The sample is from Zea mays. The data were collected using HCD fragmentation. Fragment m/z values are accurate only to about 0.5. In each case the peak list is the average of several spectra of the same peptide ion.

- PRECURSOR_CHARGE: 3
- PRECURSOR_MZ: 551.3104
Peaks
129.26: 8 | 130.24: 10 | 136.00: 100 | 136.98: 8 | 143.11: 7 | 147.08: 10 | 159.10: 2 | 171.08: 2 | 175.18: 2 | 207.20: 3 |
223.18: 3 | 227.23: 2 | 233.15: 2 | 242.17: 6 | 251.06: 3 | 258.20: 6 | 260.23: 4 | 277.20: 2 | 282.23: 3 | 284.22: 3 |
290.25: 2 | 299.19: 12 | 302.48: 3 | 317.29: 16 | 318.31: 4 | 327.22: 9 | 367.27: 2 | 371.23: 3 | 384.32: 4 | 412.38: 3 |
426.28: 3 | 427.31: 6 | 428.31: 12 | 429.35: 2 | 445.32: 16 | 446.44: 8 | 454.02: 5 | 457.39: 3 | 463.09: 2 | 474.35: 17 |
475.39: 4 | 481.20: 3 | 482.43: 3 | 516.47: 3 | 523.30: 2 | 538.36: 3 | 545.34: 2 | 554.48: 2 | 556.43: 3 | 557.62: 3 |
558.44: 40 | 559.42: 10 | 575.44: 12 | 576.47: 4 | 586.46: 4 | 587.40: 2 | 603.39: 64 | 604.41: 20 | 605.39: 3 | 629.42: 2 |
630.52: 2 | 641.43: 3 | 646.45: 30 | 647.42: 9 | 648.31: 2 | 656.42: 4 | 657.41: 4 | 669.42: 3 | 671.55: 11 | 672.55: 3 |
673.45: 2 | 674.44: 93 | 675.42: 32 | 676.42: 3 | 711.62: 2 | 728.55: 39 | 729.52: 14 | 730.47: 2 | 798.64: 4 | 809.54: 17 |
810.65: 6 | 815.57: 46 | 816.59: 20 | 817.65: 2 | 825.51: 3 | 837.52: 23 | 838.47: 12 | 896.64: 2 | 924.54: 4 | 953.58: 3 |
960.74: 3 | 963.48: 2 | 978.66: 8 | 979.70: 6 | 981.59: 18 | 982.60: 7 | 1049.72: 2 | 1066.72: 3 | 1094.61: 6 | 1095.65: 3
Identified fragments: 129.26 a1 or y1-H2O, 130.24 y1-NH3, 136.00 imm(Y), 147.08 y1, 260.23 y2, 299.19 a3 or y3-H2O, 317.29 y3, 327.22 b3, 427.31 y4-H2O, 428.31 y4-NH3, 429.35 y4-NH3 M+1, 445.32 y4, 474.35 b4, 475.39 b4 M+1, 558.44 y5, 559.42 y5 M+1, 575.44 a5, 603.39 b5, 646.45 a6, 656.42 b6-H2O, 671.55 y6, 672.55 y6 M+1, 674.44 b6, 675.42 b6 M+1, 728.55 y7, 729.52 y7 M+1, 815.57 y8, 816.59 y8 M+1, 837.52 b7, 838.47 b7 M+1, 924.54 b8, 978.66 y9, 979.70 y9 M+1, 981.59 b9, 982.60 b9 M+1, 1049.72 y10, 1094.61 b10, 1095.65 b10 M+1
Suggested sequence: RGIFEAYSGILQGIK
Match confidence: secure, 99%
Runners-up: nothing close
PTMs: none | Formula: C76H122N20O21 | Theoretical neutral mass: 1650.9093 Da | Explained intensity: 75% | Backbone bonds with an ion: 12 of 14